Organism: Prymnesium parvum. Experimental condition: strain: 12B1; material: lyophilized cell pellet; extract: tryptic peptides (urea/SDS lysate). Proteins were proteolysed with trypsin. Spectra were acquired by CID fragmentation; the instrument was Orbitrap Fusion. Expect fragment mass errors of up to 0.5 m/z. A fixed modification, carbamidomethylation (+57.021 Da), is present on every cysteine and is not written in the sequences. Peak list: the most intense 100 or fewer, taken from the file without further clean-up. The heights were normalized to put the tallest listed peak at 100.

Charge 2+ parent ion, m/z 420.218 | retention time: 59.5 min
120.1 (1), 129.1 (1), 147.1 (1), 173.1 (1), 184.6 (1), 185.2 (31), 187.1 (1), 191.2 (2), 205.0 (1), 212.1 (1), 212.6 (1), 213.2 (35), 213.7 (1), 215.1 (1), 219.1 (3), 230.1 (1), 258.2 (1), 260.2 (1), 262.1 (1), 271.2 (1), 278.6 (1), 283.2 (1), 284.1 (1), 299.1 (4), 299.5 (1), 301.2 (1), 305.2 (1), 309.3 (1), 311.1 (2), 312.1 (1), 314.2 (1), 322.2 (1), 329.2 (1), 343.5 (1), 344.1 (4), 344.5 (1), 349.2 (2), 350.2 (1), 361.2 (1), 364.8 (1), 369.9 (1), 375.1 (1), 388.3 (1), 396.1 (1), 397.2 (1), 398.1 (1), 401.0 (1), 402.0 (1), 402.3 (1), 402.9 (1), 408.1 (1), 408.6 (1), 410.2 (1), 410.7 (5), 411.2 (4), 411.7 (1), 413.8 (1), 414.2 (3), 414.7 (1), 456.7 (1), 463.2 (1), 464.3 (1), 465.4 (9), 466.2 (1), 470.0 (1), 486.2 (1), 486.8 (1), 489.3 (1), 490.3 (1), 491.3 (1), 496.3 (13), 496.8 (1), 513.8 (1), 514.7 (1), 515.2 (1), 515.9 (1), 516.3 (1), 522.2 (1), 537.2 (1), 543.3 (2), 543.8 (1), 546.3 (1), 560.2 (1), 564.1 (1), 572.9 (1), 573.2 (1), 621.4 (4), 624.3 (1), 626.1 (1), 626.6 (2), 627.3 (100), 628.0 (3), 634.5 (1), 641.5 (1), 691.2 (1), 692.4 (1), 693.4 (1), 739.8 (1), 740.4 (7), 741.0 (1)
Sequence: VLMFSDK (secure)
Mods: none
Elemental formula: C38H62N8O11S
Monoisotopic mass: 838.4259 Da
Bond coverage: 4 of 6
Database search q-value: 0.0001
Precursor neutral mass: 838.421 Da
Fragment assignments:
y3 349.2
y4 496.3
y5 627.3
y6 740.4
b2 213.2
b3 344.1
a2 185.2
precursor-H2O++ 411.2
y3 13C 350.2